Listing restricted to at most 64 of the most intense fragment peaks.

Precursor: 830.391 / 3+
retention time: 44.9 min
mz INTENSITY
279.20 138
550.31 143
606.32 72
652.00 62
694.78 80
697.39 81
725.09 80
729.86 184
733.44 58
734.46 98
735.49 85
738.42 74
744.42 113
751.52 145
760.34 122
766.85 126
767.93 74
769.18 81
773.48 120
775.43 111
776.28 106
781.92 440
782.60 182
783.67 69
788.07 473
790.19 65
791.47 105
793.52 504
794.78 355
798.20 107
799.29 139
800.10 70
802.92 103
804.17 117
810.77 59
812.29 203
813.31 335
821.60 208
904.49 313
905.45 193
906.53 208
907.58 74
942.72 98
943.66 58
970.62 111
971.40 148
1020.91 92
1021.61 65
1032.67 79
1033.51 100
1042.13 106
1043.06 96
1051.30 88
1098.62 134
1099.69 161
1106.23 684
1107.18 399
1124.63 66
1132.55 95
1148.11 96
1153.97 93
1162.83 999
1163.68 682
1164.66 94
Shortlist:
#1 GAPPPGEPGLSHSGSEQPEQTGLLM[+15.9949], 90%
Bond coverage: 10 of 24
From protein: Basal cell adhesion molecule (BCAM, P50895)
Taxon: Homo sapiens
Measured neutral mass: 2488.151 Da
Specificity: one end was not made by the enzyme
Identified fragments: 279.20 [y2], 550.31 [y5], 606.32 [b7], 760.34 [b9], 793.52 [b17(2+)], 904.49 [y8], 905.45 [y8 iso1], 906.53 [b19(2+)], 942.72 [y18(2+)], 970.62 [b20(2+)], 1020.91 [b21(2+)], 1032.67 [y9], 1106.23 [b23(2+)], 1132.55 [y22(2+)], 1162.83 [b24(2+)]

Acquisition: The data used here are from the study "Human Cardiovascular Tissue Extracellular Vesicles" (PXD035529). Recorded for this sample: organism: Homo sapiens; material: carotid artery tissue extracellular vesicles. The proteins were cleaved with trypsin. Instrument: Orbitrap Fusion Lumos, CID. The fragment scans are low resolution (about ±0.5 m/z).